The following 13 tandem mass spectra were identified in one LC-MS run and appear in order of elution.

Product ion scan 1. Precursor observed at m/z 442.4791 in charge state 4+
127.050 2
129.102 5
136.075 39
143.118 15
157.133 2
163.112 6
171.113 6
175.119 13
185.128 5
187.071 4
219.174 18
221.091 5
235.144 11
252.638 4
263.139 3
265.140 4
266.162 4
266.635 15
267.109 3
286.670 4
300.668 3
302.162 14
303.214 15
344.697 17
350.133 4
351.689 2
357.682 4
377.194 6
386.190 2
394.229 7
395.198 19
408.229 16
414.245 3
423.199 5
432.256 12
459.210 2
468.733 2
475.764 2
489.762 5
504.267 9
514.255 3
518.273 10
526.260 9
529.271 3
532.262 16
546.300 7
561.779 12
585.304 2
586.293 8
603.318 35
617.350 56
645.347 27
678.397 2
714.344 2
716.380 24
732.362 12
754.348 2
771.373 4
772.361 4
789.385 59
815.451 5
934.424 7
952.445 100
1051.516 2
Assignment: HKEHIAVYGEGNEKR
Chance of being right: 99%
Also possible: -
Molecular formula: C76H119N25O24
Precursor error: +0.7 ppm
Share of listed intensity explained: 88%
Organism: Sordaria macrospora
Residues the ladder does not order: H1-K2
Explained peaks:
m/z 136.075: immonium Y
m/z 143.118: internal AV-CO
m/z 157.133: internal IA-CO
m/z 171.113: internal AV
m/z 175.119: y1
m/z 185.128: internal IA
m/z 187.071: internal GE
m/z 221.091: internal YG
m/z 235.144: internal VY-CO
m/z 263.139: internal VY
m/z 265.140: y4-NH3++
m/z 266.162: b2
m/z 266.635: b4++
m/z 267.109: internal EH
m/z 302.162: y5++
m/z 303.214: y2
m/z 350.133: internal YGE
m/z 357.682: y6-H2O++
m/z 377.194: b3-H2O
m/z 386.190: y7-H2O++
m/z 395.198: b3
m/z 408.229: b7++
m/z 414.245: y3-H2O
m/z 432.256: y3
m/z 489.762: b8++
m/z 504.267: a4
m/z 514.255: b4-H2O
m/z 518.273: b9++
m/z 526.260: y9++
m/z 529.271: y4-NH3
m/z 532.262: b4
m/z 546.300: y4
m/z 561.779: y10++
m/z 585.304: y5-H2O
m/z 586.293: y5-NH3
m/z 603.318: y5
m/z 617.350: a5
m/z 645.347: b5
m/z 714.344: y6-H2O
m/z 716.380: b6
m/z 732.362: y6
m/z 771.373: y7-H2O
m/z 772.361: y7-NH3
m/z 789.385: y7
m/z 815.451: b7
m/z 952.445: y8
m/z 1051.516: y9

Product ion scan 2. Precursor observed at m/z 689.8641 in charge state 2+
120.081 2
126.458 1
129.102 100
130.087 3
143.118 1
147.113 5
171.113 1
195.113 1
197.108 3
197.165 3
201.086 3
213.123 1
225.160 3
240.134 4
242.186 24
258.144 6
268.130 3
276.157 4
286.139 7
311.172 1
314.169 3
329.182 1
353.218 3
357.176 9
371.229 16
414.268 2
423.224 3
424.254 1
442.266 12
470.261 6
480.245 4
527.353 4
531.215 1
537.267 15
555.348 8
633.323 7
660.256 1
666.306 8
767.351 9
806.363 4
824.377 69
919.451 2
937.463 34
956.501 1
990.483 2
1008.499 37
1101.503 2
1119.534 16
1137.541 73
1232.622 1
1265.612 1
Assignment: LKEAIGTEGGFEK
Chance of being right: 99%
Also possible: -
Molecular formula: C61H99N15O21
Precursor error: -0.3 ppm
Share of listed intensity explained: 91%
Organism: Sordaria macrospora
Residues the ladder does not order: none
Explained peaks:
m/z 120.081: immonium F
m/z 129.102: y1-H2O
m/z 130.087: y1-NH3
m/z 143.118: internal IG-CO
m/z 147.113: y1
m/z 171.113: internal IG
m/z 201.086: internal EA
m/z 225.160: b2-NH3
m/z 242.186: b2
m/z 258.144: y2-H2O
m/z 276.157: y2
m/z 311.172: internal KEA-H2O
m/z 314.169: internal EAI
m/z 329.182: internal KEA
m/z 353.218: b3-H2O
m/z 371.229: b3
m/z 414.268: a4
m/z 423.224: y3
m/z 424.254: b4-H2O
m/z 442.266: b4
m/z 480.245: y4
m/z 527.353: a5
m/z 537.267: y5
m/z 555.348: b5
m/z 633.323: y12++
m/z 666.306: y6
m/z 767.351: y7
m/z 806.363: y8-H2O
m/z 824.377: y8
m/z 919.451: y9-H2O
m/z 937.463: y9
m/z 956.501: b10
m/z 990.483: y10-H2O
m/z 1008.499: y10
m/z 1119.534: y11-H2O
m/z 1137.541: y11
m/z 1232.622: b12

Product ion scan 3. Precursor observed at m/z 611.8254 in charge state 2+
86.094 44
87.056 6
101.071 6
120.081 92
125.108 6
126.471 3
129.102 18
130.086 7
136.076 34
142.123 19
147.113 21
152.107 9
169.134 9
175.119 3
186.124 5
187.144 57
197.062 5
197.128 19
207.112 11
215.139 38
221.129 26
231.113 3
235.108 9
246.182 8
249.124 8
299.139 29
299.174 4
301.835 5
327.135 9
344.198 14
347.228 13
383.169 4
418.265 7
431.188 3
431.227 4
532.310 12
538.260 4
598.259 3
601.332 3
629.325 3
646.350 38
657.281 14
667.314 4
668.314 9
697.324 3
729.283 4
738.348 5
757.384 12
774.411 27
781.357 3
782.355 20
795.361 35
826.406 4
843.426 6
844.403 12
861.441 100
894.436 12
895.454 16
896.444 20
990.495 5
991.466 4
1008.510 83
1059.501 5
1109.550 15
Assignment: LTFSQNNATVK
Chance of being right: 99%
Also possible: -
Molecular formula: C53H87N15O18
Precursor error: +0.7 ppm
Share of listed intensity explained: 69%
Organism: Sordaria macrospora
Residues the ladder does not order: none
Explained peaks:
m/z 86.094: immonium L/I
m/z 87.056: immonium N
m/z 101.071: immonium Q
m/z 120.081: immonium F
m/z 129.102: y1-H2O
m/z 130.086: y1-NH3
m/z 147.113: y1
m/z 187.144: a2
m/z 197.128: b2-H2O
m/z 207.112: internal FS-CO
m/z 215.139: b2
m/z 221.129: internal TF-CO
m/z 231.113: internal TF-H2O
m/z 235.108: internal FS
m/z 246.182: y2
m/z 249.124: internal TF
m/z 344.198: b3-H2O
m/z 347.228: y3
m/z 418.265: y4
m/z 431.227: y8++
m/z 532.310: y5
m/z 629.325: y6-NH3
m/z 646.350: y6
m/z 757.384: y7-NH3
m/z 774.411: y7
m/z 843.426: y8-H2O
m/z 861.441: y8
m/z 990.495: y9-H2O
m/z 1008.510: y9
m/z 1059.501: b10-NH3
m/z 1109.550: y10

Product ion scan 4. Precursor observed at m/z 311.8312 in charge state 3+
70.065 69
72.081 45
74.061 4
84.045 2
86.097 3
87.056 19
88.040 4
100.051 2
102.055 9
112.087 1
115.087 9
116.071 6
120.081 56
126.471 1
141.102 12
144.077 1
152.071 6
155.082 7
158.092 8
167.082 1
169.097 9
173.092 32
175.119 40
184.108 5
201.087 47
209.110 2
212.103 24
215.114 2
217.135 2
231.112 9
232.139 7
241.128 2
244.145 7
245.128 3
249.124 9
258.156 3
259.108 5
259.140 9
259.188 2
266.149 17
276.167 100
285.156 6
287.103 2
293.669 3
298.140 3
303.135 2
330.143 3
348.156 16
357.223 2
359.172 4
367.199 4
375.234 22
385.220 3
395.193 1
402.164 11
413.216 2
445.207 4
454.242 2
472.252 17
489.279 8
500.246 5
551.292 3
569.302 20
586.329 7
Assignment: AEFPNVTR
Chance of being right: 99%
Also possible: -
Molecular formula: C41H64N12O13
Precursor error: +0.2 ppm
Share of listed intensity explained: 79%
Organism: Sordaria macrospora
Residues the ladder does not order: A1-E2
Explained peaks:
m/z 70.065: immonium P
m/z 72.081: immonium V
m/z 74.061: immonium T
m/z 84.045: immonium E-H2O
m/z 87.056: immonium N
m/z 102.055: immonium E
m/z 112.087: immonium R-NH3
m/z 120.081: immonium F
m/z 158.092: y1-NH3
m/z 173.092: a2
m/z 175.119: y1
m/z 184.108: internal PN-CO
m/z 201.087: b2
m/z 212.103: internal PN
m/z 217.135: internal FP-CO
m/z 245.128: internal FP
m/z 258.156: y2-H2O
m/z 259.140: y2-NH3
m/z 276.167: y2
m/z 285.156: y5-NH3++
m/z 293.669: y5++
m/z 330.143: b3-H2O
m/z 348.156: b3
m/z 357.223: y3-H2O
m/z 359.172: internal FPN
m/z 367.199: y6++
m/z 375.234: y3
m/z 445.207: b4
m/z 472.252: y4-NH3
m/z 489.279: y4
m/z 569.302: y5-NH3
m/z 586.329: y5

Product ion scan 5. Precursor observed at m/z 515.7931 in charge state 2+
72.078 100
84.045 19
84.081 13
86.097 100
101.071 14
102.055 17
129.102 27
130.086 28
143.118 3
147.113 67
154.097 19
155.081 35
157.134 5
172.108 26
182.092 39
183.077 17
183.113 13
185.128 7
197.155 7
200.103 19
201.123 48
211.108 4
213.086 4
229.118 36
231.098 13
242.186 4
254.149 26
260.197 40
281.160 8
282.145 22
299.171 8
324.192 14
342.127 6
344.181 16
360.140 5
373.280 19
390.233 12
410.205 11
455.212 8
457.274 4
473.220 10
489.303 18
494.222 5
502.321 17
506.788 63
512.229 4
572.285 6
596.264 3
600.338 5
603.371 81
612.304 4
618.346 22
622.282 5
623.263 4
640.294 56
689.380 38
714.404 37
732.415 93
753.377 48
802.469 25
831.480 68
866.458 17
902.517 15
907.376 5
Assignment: QAVETELLK
Chance of being right: 99%
Also possible: -
Molecular formula: C45H79N11O16
Precursor error: +1.0 ppm
Share of listed intensity explained: 69%
Organism: Sordaria macrospora
Residues the ladder does not order: none
Explained peaks:
m/z 84.045: immonium E-H2O
m/z 84.081: immonium K-NH3
m/z 86.097: immonium L/I
m/z 101.071: a1
m/z 102.055: immonium E
m/z 129.102: y1-H2O
m/z 130.086: y1-NH3
m/z 147.113: y1
m/z 172.108: a2
m/z 182.092: b2-H2O
m/z 183.077: b2-NH3
m/z 200.103: b2
m/z 213.086: internal ET-H2O
m/z 231.098: internal ET
m/z 242.186: y2-H2O
m/z 260.197: y2
m/z 281.160: b3-H2O
m/z 282.145: b3-NH3
m/z 299.171: b3
m/z 342.127: internal ETE-H2O
m/z 344.181: internal TEL
m/z 360.140: internal ETE
m/z 373.280: y3
m/z 410.205: b4-H2O
m/z 473.220: internal ETEL
m/z 502.321: y4
m/z 506.788: p-H2O++
m/z 512.229: b5-NH3
m/z 603.371: y5
m/z 640.294: b6-H2O
m/z 714.404: y6-H2O
m/z 732.415: y6
m/z 753.377: b7-H2O
m/z 831.480: y7
m/z 866.458: b8-H2O
m/z 902.517: y8
Further peaks fit a co-eluting peptide: EVLAEVGSVK (2+, m/z 515.79): b2 229.118, y4 390.233, y5 489.303, y6 618.346, y7 689.380, y8 802.469

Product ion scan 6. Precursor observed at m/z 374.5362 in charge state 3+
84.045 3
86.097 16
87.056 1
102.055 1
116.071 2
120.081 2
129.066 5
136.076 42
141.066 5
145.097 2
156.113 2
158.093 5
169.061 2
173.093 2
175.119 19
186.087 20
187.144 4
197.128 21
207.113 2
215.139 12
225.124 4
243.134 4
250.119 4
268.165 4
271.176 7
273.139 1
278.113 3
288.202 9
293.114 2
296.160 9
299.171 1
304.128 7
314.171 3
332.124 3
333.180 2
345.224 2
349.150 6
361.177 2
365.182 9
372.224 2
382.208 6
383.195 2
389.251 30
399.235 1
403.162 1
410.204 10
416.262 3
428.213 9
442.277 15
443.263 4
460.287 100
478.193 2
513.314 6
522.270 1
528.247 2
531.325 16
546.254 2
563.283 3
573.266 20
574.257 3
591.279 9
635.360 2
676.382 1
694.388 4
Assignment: EIANYAATIR
Chance of being right: 99%
Also possible: -
Molecular formula: C49H80N14O16
Precursor error: -0.8 ppm
Share of listed intensity explained: 80%
Organism: Sordaria macrospora
Residues the ladder does not order: E1-I2
Explained peaks:
m/z 84.045: immonium E-H2O
m/z 86.097: immonium L/I
m/z 87.056: immonium N
m/z 102.055: a1
m/z 136.076: immonium Y
m/z 145.097: internal AT-CO
m/z 158.093: y1-NH3
m/z 173.093: internal AT
m/z 175.119: y1
m/z 186.087: internal AN
m/z 215.139: a2
m/z 225.124: b2-H2O
m/z 243.134: b2
m/z 250.119: internal NY-CO
m/z 271.176: y2-NH3
m/z 278.113: internal NY
m/z 288.202: y2
m/z 296.160: b3-H2O
m/z 299.171: internal IAN
m/z 314.171: b3
m/z 349.150: internal ANY
m/z 372.224: y3-NH3
m/z 389.251: y3
m/z 410.204: b4-H2O
m/z 428.213: b4
m/z 442.277: y4-H2O
m/z 443.263: y4-NH3
m/z 460.287: y4
m/z 513.314: y5-H2O
m/z 531.325: y5
m/z 563.283: a5
m/z 573.266: b5-H2O
m/z 591.279: b5
m/z 676.382: y6-H2O
m/z 694.388: y6

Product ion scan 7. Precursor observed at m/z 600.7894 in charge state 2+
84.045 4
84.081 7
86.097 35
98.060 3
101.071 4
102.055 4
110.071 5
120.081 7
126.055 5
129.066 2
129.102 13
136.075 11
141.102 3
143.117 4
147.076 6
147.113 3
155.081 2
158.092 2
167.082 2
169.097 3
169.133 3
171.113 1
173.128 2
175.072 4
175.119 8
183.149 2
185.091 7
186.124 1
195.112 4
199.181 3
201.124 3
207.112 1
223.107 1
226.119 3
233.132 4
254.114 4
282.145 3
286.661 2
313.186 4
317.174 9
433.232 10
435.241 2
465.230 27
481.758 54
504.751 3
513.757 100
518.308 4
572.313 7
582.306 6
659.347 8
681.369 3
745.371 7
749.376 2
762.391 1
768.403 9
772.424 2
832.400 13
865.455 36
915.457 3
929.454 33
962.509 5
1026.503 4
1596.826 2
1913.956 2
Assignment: SSPPSYFLM[Oxidation]R
Chance of being right: 99%
Also possible: -
Molecular formula: C54H81N13O16S
Precursor error: -0.2 ppm
Share of listed intensity explained: 76%
Organism: Sordaria macrospora
Residues the ladder does not order: L8-M9
Explained peaks:
m/z 86.097: immonium L/I
m/z 120.081: immonium F
m/z 136.075: immonium Y
m/z 147.076: a2
m/z 158.092: y1-NH3
m/z 167.082: internal SP-H2O
m/z 175.072: b2
m/z 175.119: y1
m/z 185.091: internal SP
m/z 195.112: internal PP
m/z 254.114: b3-H2O
m/z 282.145: internal SPP
m/z 433.232: y7-CH4SO++
m/z 435.241: y3
m/z 465.230: y7++
m/z 481.758: y8-CH4SO++
m/z 504.751: y8-H2O++
m/z 513.757: y8++
m/z 518.308: y4-CH4SO
m/z 582.306: y4
m/z 681.369: y5-CH4SO
m/z 745.371: y5
m/z 768.403: y6-CH4SO
m/z 832.400: y6
m/z 865.455: y7-CH4SO
m/z 929.454: y7
m/z 962.509: y8-CH4SO
m/z 1026.503: y8

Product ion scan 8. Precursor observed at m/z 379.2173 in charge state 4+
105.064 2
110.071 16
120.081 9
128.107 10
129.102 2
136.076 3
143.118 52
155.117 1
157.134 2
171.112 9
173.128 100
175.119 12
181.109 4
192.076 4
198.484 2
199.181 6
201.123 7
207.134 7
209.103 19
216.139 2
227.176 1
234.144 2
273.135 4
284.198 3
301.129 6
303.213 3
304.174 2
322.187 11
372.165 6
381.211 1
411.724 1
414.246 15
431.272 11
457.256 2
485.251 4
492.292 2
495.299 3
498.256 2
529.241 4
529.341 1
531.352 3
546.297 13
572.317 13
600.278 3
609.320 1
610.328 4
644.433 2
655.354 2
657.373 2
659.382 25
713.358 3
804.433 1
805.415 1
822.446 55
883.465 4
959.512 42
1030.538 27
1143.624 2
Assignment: SIGLIAHYLDQKR
Chance of being right: 99%
Also possible: -
Molecular formula: C68H112N20O19
Precursor error: -0.8 ppm
Share of listed intensity explained: 86%
Organism: Sordaria macrospora
Residues the ladder does not order: S1-I2, G3-L4
Explained peaks:
m/z 110.071: immonium H
m/z 136.076: immonium Y
m/z 143.118: internal IG-CO
m/z 171.112: internal IG
m/z 173.128: a2
m/z 175.119: y1
m/z 181.109: internal AH-CO
m/z 199.181: internal LI-CO
m/z 201.123: b2
m/z 209.103: internal AH
m/z 216.139: y3++
m/z 227.176: internal LI
m/z 273.135: internal HY-CO
m/z 284.198: internal IGL
m/z 301.129: internal HY
m/z 303.213: y2
m/z 322.187: internal IAH
m/z 372.165: internal AHY
m/z 411.724: y6++
m/z 414.246: y3-NH3
m/z 431.272: y3
m/z 485.251: internal IAHY
m/z 529.241: internal HYLD
m/z 546.297: y4
m/z 572.317: y9++
m/z 657.373: y11++
m/z 659.382: y5
m/z 804.433: y6-H2O
m/z 805.415: y6-NH3
m/z 822.446: y6
m/z 959.512: y7
m/z 1030.538: y8
m/z 1143.624: y9

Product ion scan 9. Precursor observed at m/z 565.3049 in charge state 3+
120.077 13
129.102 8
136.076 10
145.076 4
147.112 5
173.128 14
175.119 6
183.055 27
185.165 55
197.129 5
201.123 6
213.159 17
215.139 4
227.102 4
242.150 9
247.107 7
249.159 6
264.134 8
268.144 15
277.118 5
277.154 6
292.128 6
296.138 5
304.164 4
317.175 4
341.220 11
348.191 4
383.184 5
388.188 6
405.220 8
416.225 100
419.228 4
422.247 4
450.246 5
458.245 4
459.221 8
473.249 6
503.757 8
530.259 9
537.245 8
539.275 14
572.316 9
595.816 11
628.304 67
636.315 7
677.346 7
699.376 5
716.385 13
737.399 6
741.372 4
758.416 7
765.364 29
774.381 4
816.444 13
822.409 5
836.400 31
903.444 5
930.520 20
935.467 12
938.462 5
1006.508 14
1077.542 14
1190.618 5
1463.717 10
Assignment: VIQYLAAVAHPDPSGR
Chance of being right: 99%
Also possible: -
Molecular formula: C76H120N22O22
Precursor error: -1.1 ppm
Share of listed intensity explained: 61%
Organism: Sordaria macrospora
Residues the ladder does not order: V1-I2, P11-D12, P13-G15
Explained peaks:
m/z 136.076: immonium Y
m/z 175.119: y1
m/z 185.165: a2
m/z 213.159: b2
m/z 242.150: internal IQ
m/z 249.159: internal YL-CO
m/z 264.134: internal QY-CO
m/z 277.154: internal YL
m/z 292.128: internal QY
m/z 341.220: b3
m/z 348.191: internal YLA
m/z 383.184: y7++
m/z 416.225: y4
m/z 419.228: internal YLAA
m/z 503.757: y10++
m/z 539.275: y11++
m/z 595.816: y12++
m/z 628.304: y6
m/z 677.346: y13++
m/z 741.372: y14++
m/z 765.364: y7
m/z 836.400: y8
m/z 935.467: y9
m/z 1006.508: y10
m/z 1077.542: y11
m/z 1190.618: y12

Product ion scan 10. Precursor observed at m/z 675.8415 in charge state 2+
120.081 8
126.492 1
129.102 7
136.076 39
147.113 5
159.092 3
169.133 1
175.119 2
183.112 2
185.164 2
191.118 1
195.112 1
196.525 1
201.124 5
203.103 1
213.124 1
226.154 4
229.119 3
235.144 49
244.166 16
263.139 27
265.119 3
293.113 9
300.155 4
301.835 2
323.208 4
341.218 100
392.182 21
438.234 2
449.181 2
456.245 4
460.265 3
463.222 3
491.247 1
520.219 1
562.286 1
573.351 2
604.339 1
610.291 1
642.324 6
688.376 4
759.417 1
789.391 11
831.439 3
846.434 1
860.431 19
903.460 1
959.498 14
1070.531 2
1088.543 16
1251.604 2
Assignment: VYEVAFWDPPK
Chance of being right: 99%
Also possible: -
Molecular formula: C67H91N13O17
Precursor error: +2.1 ppm
Share of listed intensity explained: 92%
Organism: Sordaria macrospora
Residues the ladder does not order: none
Explained peaks:
m/z 120.081: immonium F
m/z 129.102: y1-H2O
m/z 136.076: immonium Y
m/z 147.113: y1
m/z 159.092: immonium W
m/z 195.112: internal PP
m/z 201.124: internal EV-CO
m/z 226.154: y2-H2O
m/z 229.119: internal EV
m/z 235.144: a2
m/z 244.166: y2
m/z 263.139: b2
m/z 265.119: internal YE-CO
m/z 293.113: internal YE
m/z 300.155: internal EVA
m/z 323.208: y3-H2O
m/z 341.218: y3
m/z 392.182: b3
m/z 438.234: y4-H2O
m/z 449.181: internal FWD
m/z 456.245: y4
m/z 463.222: internal YEVA
m/z 491.247: b4
m/z 520.219: internal AFWD
m/z 562.286: b5
m/z 642.324: y5
m/z 789.391: y6
m/z 860.431: y7
m/z 959.498: y8
m/z 1070.531: y9-H2O
m/z 1088.543: y9
m/z 1251.604: y10

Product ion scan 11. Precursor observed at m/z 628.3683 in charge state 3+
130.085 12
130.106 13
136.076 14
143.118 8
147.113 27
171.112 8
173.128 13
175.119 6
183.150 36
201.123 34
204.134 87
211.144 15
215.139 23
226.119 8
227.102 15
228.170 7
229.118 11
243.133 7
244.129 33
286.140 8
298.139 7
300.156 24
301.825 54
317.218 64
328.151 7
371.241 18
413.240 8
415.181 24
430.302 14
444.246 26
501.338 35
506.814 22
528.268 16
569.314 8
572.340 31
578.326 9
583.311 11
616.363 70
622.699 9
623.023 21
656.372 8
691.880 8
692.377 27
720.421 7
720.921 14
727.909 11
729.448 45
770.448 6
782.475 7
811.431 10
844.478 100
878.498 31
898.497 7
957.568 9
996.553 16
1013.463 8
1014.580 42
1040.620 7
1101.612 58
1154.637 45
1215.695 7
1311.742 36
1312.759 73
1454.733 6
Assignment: KDTVKPLSGLDIDALLGK
Chance of being right: 99%
Also possible: -
Molecular formula: C84H147N21O27
Precursor error: +2.9 ppm
Share of listed intensity explained: 70%
Organism: Sordaria macrospora
Residues the ladder does not order: K1-D2, T3-V4, P6-L7
Explained peaks:
m/z 130.085: y1-NH3
m/z 143.118: internal GL-CO
m/z 147.113: y1
m/z 171.112: internal GL
m/z 173.128: internal TV-CO
m/z 183.150: internal PL-CO
m/z 201.123: internal TV
m/z 204.134: y2
m/z 211.144: internal PL
m/z 226.119: b2-H2O
m/z 227.102: b2-NH3
m/z 228.170: internal VK
m/z 229.118: internal LD
m/z 244.129: b2
m/z 286.140: internal GLD
m/z 300.156: internal IDA
m/z 317.218: y3
m/z 328.151: b3-NH3
m/z 413.240: internal IDAL
m/z 415.181: internal DIDA
m/z 430.302: y4
m/z 444.246: b4
m/z 501.338: y5
m/z 569.314: b11-NH3++
m/z 572.340: b5
m/z 583.311: internal PLSGLD
m/z 616.363: y6
m/z 622.699: p-NH3+++
m/z 656.372: y13++
m/z 691.880: b13++
m/z 720.421: y14++
m/z 729.448: y7
m/z 782.475: b7
m/z 844.478: y8
m/z 957.568: y9
m/z 1014.580: y10
m/z 1101.612: y11
m/z 1154.637: b11
m/z 1311.742: y13

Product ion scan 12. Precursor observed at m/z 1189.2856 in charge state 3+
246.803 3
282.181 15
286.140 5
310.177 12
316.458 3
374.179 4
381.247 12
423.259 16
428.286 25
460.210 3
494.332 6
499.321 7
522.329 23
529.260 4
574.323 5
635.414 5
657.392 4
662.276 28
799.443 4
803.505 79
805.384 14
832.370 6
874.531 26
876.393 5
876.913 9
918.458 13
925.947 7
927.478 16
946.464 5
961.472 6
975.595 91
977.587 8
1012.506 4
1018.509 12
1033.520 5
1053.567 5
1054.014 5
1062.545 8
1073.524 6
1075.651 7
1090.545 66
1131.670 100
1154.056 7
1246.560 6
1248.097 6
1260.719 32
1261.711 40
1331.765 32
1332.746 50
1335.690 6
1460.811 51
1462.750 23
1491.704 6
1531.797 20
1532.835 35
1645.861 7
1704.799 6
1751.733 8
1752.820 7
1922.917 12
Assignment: VADKLRDEYPFGASSDVALAEAEGVTAPAIVLYK
Chance of being right: 99%
Also possible: -
Molecular formula: C161H253N39O52
Precursor error: -0.1 ppm
Share of listed intensity explained: 61%
Organism: Sordaria macrospora
Residues the ladder does not order: V1-D3, K4-E8, P10-A13, S14-V17, L19-A20, G24-V25, P28-A29, Y33-K34
Explained peaks:
m/z 282.181: internal PAI
m/z 286.140: b3
m/z 310.177: y2
m/z 381.247: internal PAIV
m/z 423.259: y3
m/z 494.332: internal PAIVL
m/z 522.329: y4
m/z 635.414: y5
m/z 803.505: y7
m/z 874.531: y8
m/z 925.947: b17++
m/z 927.478: b8
m/z 961.472: b18++
m/z 975.595: y9
m/z 1073.524: b9-NH3
m/z 1090.545: b9
m/z 1131.670: y11
m/z 1260.719: y12
m/z 1331.765: y13
m/z 1460.811: y14
m/z 1462.750: b13

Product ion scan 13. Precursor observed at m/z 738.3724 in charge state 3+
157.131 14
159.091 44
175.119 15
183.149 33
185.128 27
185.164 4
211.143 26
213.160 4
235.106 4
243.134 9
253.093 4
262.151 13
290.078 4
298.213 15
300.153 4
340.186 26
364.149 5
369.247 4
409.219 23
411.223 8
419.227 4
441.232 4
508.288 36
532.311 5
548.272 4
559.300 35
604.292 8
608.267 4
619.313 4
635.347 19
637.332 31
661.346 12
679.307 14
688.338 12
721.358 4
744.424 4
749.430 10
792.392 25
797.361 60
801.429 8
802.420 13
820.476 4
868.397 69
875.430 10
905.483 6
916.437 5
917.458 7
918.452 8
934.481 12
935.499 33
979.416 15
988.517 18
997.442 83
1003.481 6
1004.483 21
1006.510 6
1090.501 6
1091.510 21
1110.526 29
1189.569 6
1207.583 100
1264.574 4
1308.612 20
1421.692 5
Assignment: IALAYEMLTPLEAC[Carbamidomethyl]EVFSR
Chance of being right: 99%
Also possible: -
Molecular formula: C99H157N23O30S2
Precursor error: +2.1 ppm
Share of listed intensity explained: 70%
Organism: Sordaria macrospora
Residues the ladder does not order: I1-A2
Explained peaks:
m/z 157.131: a2
m/z 175.119: y1
m/z 183.149: internal PL-CO
m/z 185.128: b2
m/z 211.143: internal PL
m/z 235.106: internal AY
m/z 243.134: internal LE
m/z 262.151: y2
m/z 290.078: internal C[Carbamidomethyl]E
m/z 298.213: b3
m/z 340.186: internal PLE
m/z 364.149: internal AYE
m/z 369.247: b4
m/z 409.219: y3
m/z 411.223: internal PLEA
m/z 419.227: internal ALAY
m/z 441.232: internal TPLE
m/z 508.288: y4
m/z 532.311: b5
m/z 604.292: y10++
m/z 619.313: y5-H2O
m/z 637.332: y5
m/z 661.346: b6
m/z 792.392: b7
m/z 797.361: y6
m/z 868.397: y7
m/z 905.483: b8
m/z 979.416: y8-H2O
m/z 988.517: b9-H2O
m/z 997.442: y8
m/z 1006.510: b9
m/z 1110.526: y9
m/z 1189.569: y10-H2O
m/z 1207.583: y10
m/z 1308.612: y11
m/z 1421.692: y12
Further peaks fit a co-eluting peptide: HDLLGVLADWSSDIEPTWR (3+, m/z 737.37): b2 253.093, y4 559.300, b6 635.347, y5 688.338, y6 801.429, y8 1003.481

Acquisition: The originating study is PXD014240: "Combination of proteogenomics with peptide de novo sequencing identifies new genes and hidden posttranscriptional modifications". Sample from Sordaria macrospora. Mycelium ground in liquid nitrogen, buffer extraction, ethanol precipitation, trypsin or GluC digestion; fractionated peptides on Ultimate 3000 nanoLC with Q Exactive HF, or unfractionated on Orbitrap Fusion Lumos for label-free quantification and PRM; PEAKS searches. The sample: strain: R19027 (wild type); genotype: wild type; genome: PRJNA391581; material: mycelium; time: 7 days; medium: BMM liquid medium; method: trypsin digestion, pH 8. The sample was digested using trypsin.